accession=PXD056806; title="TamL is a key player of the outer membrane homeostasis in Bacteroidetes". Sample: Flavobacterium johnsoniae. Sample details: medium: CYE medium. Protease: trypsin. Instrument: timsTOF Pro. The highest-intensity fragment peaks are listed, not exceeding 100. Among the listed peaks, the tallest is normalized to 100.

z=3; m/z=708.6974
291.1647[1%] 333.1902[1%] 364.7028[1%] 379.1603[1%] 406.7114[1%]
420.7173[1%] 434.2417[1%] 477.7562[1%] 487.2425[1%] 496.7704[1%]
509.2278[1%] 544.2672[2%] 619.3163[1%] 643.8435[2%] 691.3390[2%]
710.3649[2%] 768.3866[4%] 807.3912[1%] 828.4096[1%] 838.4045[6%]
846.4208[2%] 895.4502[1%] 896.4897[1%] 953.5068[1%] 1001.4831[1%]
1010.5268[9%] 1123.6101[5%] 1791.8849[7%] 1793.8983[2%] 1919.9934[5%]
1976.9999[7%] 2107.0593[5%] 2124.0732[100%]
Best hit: FGKTEQFYLGGKYNTVSGK (confident)
Matched intensity: 86% | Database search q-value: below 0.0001 | From protein: Porin (SAMN05444388_101124, A0A1M5FVJ1) | Location: 394-412 | Observed mass: 2123.070 Da
Peak annotations: 291.1647 -> y3; 768.3866 -> y7; 896.4897 -> y8; 953.5068 -> y9; 1010.5268 -> y10; 1123.6101 -> y11; 643.8435 -> y12^2; 1791.8849 -> y16; 1919.9934 -> y17; 1976.9999 -> y18; 333.1902 -> b3; 434.2417 -> b4; 691.3390 -> b6; 838.4045 -> b7; 1001.4831 -> b8; 496.7704 -> y10-H2O^2; 2124.0732 -> prec; 379.1603 -> int YNT